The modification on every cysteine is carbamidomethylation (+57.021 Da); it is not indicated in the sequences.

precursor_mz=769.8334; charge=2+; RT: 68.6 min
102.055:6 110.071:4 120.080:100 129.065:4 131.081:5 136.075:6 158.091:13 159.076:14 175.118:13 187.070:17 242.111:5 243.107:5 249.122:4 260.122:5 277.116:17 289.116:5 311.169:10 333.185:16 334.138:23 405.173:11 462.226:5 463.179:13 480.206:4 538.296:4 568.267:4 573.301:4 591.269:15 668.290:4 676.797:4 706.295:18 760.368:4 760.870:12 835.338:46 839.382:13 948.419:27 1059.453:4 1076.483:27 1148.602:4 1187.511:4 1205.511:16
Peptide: DAFEQLEDEEGTR
Match confidence: near certain
Chemical formula: C63H95N17O28
Mass error: -0.6 ppm
Intensity explained: 81%
Cleavages seen: 10 of 12
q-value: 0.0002
Measured neutral mass: 1537.652 Da
Interpreted peaks: immonium E = 102.055, immonium F = 120.080, y1-17 = 158.091, a2 = 159.076, y1 = 175.118, b2 = 187.070, int(FE-28) = 249.122, int(FE) = 277.116, y3 = 333.185, b3 = 334.138, int(FEQ) = 405.173, y4 = 462.226, b4 = 463.179, y5 = 591.269, y11-17(2+) = 668.290, y11(2+) = 676.797, y6 = 706.295, y7 = 835.338, y8 = 948.419, y9-17 = 1059.453, y9 = 1076.483, y10-18 = 1187.511, y10 = 1205.511

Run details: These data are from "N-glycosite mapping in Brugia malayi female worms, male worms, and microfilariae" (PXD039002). Sample organism: Brugia malayi. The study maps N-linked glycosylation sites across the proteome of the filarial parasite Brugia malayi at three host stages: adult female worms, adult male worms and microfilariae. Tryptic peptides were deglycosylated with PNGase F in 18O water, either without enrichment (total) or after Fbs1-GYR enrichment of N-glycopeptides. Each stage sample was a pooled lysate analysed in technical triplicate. The sample: material: whole worms; time: adult female; treatment: PNGase F deglycosylation in 18O water; extract: total tryptic peptides (no enrichment). Protein cleavage by trypsin. Instrument = Q Exactive; fragmentation = HCD.